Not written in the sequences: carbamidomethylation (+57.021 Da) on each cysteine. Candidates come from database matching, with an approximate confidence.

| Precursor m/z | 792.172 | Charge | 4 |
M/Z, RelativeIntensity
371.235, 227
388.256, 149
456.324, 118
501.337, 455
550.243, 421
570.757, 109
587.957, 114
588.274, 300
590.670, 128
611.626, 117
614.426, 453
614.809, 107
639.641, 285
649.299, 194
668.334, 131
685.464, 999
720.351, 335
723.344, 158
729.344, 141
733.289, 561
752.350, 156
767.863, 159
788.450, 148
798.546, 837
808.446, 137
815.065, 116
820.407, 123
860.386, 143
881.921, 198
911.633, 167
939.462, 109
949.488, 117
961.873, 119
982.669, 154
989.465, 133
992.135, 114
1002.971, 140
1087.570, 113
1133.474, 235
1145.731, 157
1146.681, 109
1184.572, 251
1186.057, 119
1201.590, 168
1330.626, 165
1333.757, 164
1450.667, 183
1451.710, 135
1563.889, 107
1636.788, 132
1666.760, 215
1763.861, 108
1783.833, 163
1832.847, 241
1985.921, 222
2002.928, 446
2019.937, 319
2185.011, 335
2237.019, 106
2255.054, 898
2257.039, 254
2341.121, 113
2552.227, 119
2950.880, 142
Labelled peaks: 388.26 (y(3) +QLK), 501.34 (y(4) +L), 614.43 (y(5) +L), 685.46 (y(6) +A), 798.55 (y(7) +L), 911.63 (y(8) +L), 456.32 (y(8)^2+), 982.67 (y(9) +A), 1145.73 (y(10) +Y), 733.29 (b(5)), 1832.85 (b(15)), 611.63 (b(15)^3+), 2255.05 (b(19)), 752.35 (b(19)^3+), 1184.57 (b(20)^2+ +L), 2552.23 (b(22) +LA), 371.24 (y(3)-NH3), 2002.93 (b(17)-H2O), 2237.02 (b(19)-H2O)
Assignment: NRW[+31.9898]EDPGKQLYNVEATSYALLALLQLK
Estimated confidence: 35%
Not ruled out: none found
Precursor neutral mass: 3164.659 Da

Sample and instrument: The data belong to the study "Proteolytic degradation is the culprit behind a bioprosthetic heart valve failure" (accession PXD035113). organism=Homo sapiens. enzyme=trypsin. Spectrometer: maXis.